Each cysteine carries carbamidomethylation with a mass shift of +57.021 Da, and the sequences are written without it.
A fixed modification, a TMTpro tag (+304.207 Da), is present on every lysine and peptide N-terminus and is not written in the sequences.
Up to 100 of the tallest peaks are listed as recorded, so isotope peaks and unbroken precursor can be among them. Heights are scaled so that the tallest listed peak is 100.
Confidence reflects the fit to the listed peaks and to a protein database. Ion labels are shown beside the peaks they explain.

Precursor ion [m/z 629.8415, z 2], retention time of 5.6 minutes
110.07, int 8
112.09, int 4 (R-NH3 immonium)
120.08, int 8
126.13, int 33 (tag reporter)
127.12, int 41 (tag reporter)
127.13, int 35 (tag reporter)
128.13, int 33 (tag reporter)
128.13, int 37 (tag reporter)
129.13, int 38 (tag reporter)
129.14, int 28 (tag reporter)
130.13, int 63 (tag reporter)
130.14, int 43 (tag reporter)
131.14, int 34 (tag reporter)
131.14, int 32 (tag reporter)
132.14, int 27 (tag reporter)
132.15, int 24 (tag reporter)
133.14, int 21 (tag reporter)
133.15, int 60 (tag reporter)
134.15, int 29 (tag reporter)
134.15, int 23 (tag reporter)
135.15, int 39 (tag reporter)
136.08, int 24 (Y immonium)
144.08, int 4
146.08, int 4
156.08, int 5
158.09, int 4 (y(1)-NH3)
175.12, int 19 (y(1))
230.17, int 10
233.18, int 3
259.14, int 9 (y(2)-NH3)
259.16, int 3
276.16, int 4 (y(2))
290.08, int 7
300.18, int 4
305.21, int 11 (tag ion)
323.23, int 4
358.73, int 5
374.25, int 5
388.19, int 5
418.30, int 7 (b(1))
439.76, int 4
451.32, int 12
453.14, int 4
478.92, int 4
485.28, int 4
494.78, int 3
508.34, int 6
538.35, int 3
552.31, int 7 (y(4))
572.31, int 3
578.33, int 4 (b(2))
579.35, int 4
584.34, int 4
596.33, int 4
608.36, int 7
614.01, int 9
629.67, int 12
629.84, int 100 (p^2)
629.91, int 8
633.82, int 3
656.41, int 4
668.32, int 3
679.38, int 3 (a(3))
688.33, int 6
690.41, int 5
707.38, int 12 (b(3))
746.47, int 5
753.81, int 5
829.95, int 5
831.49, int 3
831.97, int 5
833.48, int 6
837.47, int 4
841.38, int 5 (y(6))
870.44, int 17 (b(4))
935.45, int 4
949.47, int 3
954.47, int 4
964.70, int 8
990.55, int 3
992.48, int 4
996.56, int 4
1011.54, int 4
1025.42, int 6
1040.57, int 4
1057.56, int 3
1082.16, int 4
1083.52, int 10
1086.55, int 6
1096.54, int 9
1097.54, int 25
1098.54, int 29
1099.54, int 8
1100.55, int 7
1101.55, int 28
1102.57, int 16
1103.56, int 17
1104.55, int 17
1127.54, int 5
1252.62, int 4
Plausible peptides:
- ICEYLTR [near certain]
Mods: only the fixed ones; Formula: C49[13C]7H92N12[15N]2O16S; Calculated monoisotopic mass: 1257.6712 Da; Backbone bonds with an ion: 6 of 6; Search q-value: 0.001; Cleavage: one end was not made by the enzyme; Stretches of unproven order: none

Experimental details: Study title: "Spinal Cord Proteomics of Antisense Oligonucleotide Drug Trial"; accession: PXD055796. In terms of species, the sample is from Homo sapiens. The sample: run type: fraction series; material: spinal cord tissue; extract: high-pH reversed-phase peptide fraction; fraction: 86. Cleaved with trypsin. Note that the data were acquired on Orbitrap Astral with HCD fragmentation.